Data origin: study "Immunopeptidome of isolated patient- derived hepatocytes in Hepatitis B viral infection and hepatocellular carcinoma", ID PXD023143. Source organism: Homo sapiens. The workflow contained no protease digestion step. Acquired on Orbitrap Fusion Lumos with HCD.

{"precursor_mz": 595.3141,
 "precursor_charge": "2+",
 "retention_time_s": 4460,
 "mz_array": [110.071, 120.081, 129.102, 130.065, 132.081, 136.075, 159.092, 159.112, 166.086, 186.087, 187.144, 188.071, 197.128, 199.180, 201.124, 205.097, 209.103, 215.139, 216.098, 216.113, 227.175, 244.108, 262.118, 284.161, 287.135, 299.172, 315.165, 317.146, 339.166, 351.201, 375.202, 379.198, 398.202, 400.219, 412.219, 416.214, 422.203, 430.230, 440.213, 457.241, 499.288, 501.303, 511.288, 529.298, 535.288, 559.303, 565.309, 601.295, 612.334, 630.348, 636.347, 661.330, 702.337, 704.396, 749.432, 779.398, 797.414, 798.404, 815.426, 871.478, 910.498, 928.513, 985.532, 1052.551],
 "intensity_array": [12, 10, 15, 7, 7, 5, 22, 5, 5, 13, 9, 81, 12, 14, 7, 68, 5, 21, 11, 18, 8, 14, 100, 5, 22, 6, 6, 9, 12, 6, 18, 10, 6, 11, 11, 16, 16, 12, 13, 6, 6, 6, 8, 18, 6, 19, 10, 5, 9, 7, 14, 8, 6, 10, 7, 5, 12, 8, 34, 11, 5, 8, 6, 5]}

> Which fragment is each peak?
- y1, 205.10
- y2, 262.12
- y3, 375.20
- y6, 661.33
- b2, 215.14
- b4, 430.23
- b5, 529.30
- b6, 630.35
- b8, 815.43
- b9, 928.51
- b10, 985.53
- y2-H2O, 244.11
- b2-H2O, 197.13
- b3-H2O, 284.16
- b4-H2O, 412.22
- b5-H2O, 511.29
- b6-H2O, 612.33
- b8-H2O, 797.41
- b8-NH3, 798.40
- b9-H2O, 910.50
- a2, 187.14
- a5, 501.30
- internal GQ, 186.09
- internal VT, 201.12
- internal SQ, 216.10
- internal TGQ, 287.14
- internal GQI, 299.17
- internal SQV, 315.17
- internal TSQ, 317.15
- internal TGQI, 400.22
- internal TSQV, 416.21
- imm(W), 159.09

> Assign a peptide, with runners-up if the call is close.
ITSQVTGQIGW
Certainty: 99%

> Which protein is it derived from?
AP-2 complex subunit mu (AP2M1, Q96CW1), residues 151 to 161.